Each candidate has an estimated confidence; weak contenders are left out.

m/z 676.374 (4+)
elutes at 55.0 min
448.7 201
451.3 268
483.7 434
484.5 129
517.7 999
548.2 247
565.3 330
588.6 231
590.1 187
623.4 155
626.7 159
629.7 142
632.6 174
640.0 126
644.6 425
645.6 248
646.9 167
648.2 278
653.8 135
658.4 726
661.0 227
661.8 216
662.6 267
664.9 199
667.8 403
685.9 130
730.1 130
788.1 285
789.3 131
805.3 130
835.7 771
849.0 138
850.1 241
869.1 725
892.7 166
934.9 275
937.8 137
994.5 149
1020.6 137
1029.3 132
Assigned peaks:
m/z 451.3: y1 +K[TMTpro]
m/z 548.2: y2 +P
m/z 483.7: y6(2+)
m/z 835.7: y12(2+)
m/z 892.7: y13(2+) +N
m/z 517.7: b6(2+)
m/z 869.1: b12(2+)
m/z 1020.6: b15-H2O(2+)
Assignment: [TMTpro]-QTFTHNPLLQHDPSHPPK[TMTpro], probable, 95%
Modified residues: a TMTpro tag on the N-terminus and a TMTpro tag on K18
Elemental formula: C110[13C]14H190N30[15N]4O33
Theoretical neutral mass: 2701.4586 Da
Matched intensity: 35%
Cleavages seen: 5 of 17
Observed mass: 2701.467 Da

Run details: Species sampled: Mus musculus. Digestion of the proteins employed trypsin. The spectra come from Orbitrap Eclipse, and fragmentation was by CID. Fragments were measured at unit resolution, so match them within 0.5 m/z.